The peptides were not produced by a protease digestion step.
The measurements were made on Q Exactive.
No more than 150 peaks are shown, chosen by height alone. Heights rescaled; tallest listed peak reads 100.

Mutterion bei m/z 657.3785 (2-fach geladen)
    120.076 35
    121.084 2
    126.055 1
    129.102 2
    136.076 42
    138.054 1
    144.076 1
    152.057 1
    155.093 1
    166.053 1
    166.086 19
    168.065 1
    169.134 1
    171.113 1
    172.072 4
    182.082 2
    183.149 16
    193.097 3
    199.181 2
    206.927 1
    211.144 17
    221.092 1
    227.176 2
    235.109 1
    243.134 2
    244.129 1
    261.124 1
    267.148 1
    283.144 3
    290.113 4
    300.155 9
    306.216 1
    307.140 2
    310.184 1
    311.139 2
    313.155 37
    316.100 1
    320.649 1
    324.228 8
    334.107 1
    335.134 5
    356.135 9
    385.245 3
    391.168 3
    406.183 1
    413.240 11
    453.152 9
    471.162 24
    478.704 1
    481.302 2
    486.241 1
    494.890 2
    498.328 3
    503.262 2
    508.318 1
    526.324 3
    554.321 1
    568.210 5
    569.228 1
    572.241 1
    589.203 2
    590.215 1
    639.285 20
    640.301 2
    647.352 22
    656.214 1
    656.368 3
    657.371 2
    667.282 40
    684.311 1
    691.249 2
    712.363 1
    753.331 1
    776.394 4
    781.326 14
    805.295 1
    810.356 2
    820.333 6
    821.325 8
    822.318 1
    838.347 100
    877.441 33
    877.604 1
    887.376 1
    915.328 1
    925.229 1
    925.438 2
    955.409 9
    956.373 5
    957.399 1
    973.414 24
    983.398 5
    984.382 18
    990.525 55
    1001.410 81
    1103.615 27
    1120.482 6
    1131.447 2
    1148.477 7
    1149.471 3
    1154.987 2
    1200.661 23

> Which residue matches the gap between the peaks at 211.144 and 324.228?
Spacing 113.084 -> leucine or isoleucine (L/I), residue mass 113.084.

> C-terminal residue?
Phenylalanine (F).

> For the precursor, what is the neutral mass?
Taking the proton mass 1.00728 off the m/z and then multiplying by 2 gives 1312.742 Da.

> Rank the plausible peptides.
IPILTEPRDLF
Match confidence: 0.99

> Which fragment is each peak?
- y(1), 166.086
- y(5), 647.352
- y(6), 776.394
- y(7), 877.441
- y(8), 990.525
- y(9), 1103.615
- y(10), 1200.661
- b(2), 211.144
- b(3), 324.228
- b(3)-18, 306.216
- a(2), 183.149
- int PILTE, 554.321